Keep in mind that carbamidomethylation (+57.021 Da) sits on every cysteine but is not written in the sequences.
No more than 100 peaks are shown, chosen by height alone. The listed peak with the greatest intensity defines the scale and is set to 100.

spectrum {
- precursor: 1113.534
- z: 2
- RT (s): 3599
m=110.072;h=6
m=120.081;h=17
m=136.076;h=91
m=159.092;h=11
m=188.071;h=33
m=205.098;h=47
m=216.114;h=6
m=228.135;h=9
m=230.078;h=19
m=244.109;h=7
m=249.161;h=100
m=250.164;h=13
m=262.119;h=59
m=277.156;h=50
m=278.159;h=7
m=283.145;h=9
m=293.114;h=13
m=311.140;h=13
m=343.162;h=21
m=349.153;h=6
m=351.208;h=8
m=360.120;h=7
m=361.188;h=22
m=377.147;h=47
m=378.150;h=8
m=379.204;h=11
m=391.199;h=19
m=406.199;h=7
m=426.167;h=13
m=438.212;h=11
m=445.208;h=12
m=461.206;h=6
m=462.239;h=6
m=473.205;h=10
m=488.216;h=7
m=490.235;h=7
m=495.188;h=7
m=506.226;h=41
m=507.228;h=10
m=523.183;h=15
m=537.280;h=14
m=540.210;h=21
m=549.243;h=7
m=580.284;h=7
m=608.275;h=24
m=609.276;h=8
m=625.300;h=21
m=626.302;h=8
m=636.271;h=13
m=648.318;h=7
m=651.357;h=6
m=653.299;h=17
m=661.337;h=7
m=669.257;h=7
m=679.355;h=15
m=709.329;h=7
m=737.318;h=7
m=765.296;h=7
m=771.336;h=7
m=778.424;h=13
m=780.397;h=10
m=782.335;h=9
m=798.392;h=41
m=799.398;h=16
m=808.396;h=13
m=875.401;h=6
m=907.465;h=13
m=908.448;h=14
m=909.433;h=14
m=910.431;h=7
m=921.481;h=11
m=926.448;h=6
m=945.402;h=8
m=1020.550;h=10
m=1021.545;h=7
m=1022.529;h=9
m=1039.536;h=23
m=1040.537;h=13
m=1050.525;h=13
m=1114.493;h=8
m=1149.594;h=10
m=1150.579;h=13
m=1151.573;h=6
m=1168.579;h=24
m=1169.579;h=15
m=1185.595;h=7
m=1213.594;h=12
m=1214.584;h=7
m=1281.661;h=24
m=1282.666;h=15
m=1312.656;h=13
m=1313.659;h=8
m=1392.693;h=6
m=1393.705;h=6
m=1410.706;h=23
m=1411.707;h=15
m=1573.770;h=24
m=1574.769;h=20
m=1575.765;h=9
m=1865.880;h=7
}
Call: YLNDFYELELQHGSGVVGW (0.99)
Modifications: none
Theoretical neutral mass: 2225.0429 Da
Share of listed intensity explained: 71%
Bond coverage: 14 of 18
Organism: Homo sapiens
Measured neutral mass: 2225.053 Da
Order not shown by the fragments: Y1-L2, G13-V16
Fragment matches: H immonium (110.072); F immonium (120.081); Y immonium (136.076); W immonium (159.092); y(1) (205.098); int(LN) (228.135); int(ND) (230.078); y(2)-H2O (244.109); a(2) (249.161); a(2) 13C (250.164); y(2) (262.119); b(2) (277.156); b(2) 13C (278.159); int(FY-CO) (283.145); int(YE) (293.114); int(FY) (311.140); int(LND) (343.162); y(3) (361.188); int(NDF) (377.147); int(NDF) 13C (378.150); b(3) (391.199); int(YEL) (406.199); int(DFY) (426.167); b(4)-H2O (488.216); int(LNDF) (490.235); b(4) (506.226); b(4) 13C (507.228); int(NDFY) (540.210); a(5) (625.300); a(5) 13C (626.302); b(5)-NH3 (636.271); b(5) (653.299); y(7) (661.337); y(8) (798.392); y(8) 13C (799.398); b(15)-NH3 2+ (875.401); y(9)-H2O (908.448); y(9)-NH3 (909.433); y(9)-NH3 13C (910.431); y(9) (926.448); b(7) (945.402); y(10) (1039.536); y(10) 13C (1040.537); y(11) (1168.579); y(11) 13C (1169.579); y(12) (1281.661); y(12) 13C (1282.666); y(13)-H2O (1392.693); y(13)-H2O 13C (1393.705); y(13) (1410.706); y(13) 13C (1411.707); y(14) (1573.770); y(14) 13C (1574.769); y(14) 13C2 (1575.765); b(16) (1865.880)

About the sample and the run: Sample: Homo sapiens. Ions fragmented via HCD.